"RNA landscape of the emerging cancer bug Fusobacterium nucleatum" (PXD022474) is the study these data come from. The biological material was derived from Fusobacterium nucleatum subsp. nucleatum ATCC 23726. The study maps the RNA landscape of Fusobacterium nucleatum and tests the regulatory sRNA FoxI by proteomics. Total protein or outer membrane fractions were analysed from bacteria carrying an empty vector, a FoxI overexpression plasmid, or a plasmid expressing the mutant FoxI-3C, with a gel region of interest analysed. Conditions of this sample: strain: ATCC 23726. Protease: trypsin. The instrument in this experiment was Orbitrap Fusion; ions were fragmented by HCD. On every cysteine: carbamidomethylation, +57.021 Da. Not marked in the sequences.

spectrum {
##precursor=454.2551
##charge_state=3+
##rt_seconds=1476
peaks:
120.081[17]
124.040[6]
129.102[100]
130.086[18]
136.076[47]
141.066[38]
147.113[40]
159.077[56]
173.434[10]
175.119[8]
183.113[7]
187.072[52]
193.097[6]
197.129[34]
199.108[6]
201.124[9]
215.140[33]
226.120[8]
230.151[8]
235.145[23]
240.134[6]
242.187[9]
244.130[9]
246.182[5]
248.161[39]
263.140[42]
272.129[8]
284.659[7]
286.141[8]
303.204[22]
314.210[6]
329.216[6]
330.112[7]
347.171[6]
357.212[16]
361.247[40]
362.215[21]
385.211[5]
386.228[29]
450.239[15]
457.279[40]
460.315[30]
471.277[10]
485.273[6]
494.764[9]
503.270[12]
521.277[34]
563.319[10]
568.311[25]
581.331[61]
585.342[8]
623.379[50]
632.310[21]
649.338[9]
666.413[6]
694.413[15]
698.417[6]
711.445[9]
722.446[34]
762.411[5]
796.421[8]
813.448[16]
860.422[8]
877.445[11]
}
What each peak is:
ion	m/z
y1	147.11
y2	246.18
y3	303.20
y4	450.24
y5	521.28
y6	649.34
y7	762.41
y8	877.45
y9^2	503.27
y1-18	129.10
y1-17	130.09
y5-64	457.28
y6-17	632.31
y7-64	698.42
y8-64	813.45
y8-17	860.42
y9-64^2	471.28
y9-17^2	494.76
b5-18	581.33
b6-18	694.41
a2	215.14
internal IKD	357.21
internal KDLQ	485.27
Top hit: ELIKDLQAM(ox)GVK
Confidence: very high
Formula: C59H105N15O19S
Monoisotopic mass: 1359.7432 Da
Precursor error: +0.2 ppm
Intensity explained: 40%
Cleavages seen: 9 of 11
From protein: Fructose-1,6-bisphosphatase (glpX, D5RCD7)
Protein positions: 179-190
Taxon: Fusobacterium nucleatum